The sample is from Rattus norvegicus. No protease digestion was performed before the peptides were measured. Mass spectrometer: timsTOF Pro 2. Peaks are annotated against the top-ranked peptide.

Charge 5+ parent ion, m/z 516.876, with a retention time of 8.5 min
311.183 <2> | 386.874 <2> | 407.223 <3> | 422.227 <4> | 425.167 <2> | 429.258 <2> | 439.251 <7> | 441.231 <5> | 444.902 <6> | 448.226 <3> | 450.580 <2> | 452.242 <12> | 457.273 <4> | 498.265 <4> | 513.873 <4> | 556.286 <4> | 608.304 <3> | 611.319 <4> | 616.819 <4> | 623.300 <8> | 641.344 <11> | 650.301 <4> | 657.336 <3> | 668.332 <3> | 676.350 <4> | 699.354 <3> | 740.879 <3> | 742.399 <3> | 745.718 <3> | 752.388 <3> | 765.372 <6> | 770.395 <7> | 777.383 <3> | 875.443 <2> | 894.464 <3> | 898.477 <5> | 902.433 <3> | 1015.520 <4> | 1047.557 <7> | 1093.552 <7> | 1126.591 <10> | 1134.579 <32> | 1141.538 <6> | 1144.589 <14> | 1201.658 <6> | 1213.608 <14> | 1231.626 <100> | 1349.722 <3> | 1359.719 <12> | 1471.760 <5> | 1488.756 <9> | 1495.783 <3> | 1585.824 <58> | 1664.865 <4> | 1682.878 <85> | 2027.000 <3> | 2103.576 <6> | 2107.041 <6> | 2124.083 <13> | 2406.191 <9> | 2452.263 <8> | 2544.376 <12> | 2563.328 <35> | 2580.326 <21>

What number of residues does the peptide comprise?
Residue count: 23.

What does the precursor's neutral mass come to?
Multiplying (m/z − 1.00728) by 5 gives a neutral mass of 2579.344 Da.

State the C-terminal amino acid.
Serine (S).

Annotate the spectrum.
1047.557: y9
1134.579: y10
1231.626: y11
1359.719: y12
1488.756: y13
1585.824: y14
1682.878: y15
2027.000: y18
676.350: y18(3+)
2124.083: y19
2452.263: y22
457.273: b4
641.344: b6
770.395: b7
898.477: b8
498.265: b9(2+)
611.319: b11(2+)
1349.722: b12
450.580: b12(3+)
902.433: y8-NH3
1213.608: y11-H2O
1471.760: y13-NH3
1664.865: y15-H2O
2107.041: y19-NH3
439.251: b4-H2O
752.388: b7-H2O
441.231: b8-NH3(2+)
742.399: a7
2580.326: parent
452.242: EKPP internal

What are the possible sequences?
KAKEPSEKPPEKPSKSERVRGES
Certainty: 99%